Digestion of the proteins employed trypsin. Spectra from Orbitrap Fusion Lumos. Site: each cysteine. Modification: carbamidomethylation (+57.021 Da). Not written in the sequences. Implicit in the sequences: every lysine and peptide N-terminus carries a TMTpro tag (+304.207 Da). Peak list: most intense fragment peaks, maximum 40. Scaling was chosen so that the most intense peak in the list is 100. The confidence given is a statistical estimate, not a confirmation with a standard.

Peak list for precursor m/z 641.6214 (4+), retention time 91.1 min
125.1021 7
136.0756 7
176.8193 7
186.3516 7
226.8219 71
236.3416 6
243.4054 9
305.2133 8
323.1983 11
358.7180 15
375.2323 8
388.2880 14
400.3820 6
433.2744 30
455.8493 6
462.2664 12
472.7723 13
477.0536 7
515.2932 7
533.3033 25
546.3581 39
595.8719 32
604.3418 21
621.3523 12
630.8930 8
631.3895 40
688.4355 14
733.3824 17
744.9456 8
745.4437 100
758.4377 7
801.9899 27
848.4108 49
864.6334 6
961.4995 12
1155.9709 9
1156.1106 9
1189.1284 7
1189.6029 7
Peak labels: 305.2133 is whole tag, 375.2323 is y3, 433.2744 is b1, 462.2664 is y4, 515.2932 is y5-H2O, 533.3033 is y5, 546.3581 is b2, 595.8719 is b5 2+, 604.3418 is y6, 631.3895 is b6 2+, 733.3824 is y7, 745.4437 is b8 2+, 758.4377 is b4, 801.9899 is b9 2+, 848.4108 is y8, 961.4995 is y9, 1189.6029 is y11
Possible peptides: {"QLPDKAIDLIDEAASSIR": 0.99}
PTMs: only the fixed ones
Precursor mass error: +2.0 ppm
Explained intensity: 63%
Backbone bonds with an ion: 14 of 17
Neutral mass: 2562.456 Da
Order taken from the database: P3-D4, S16-R18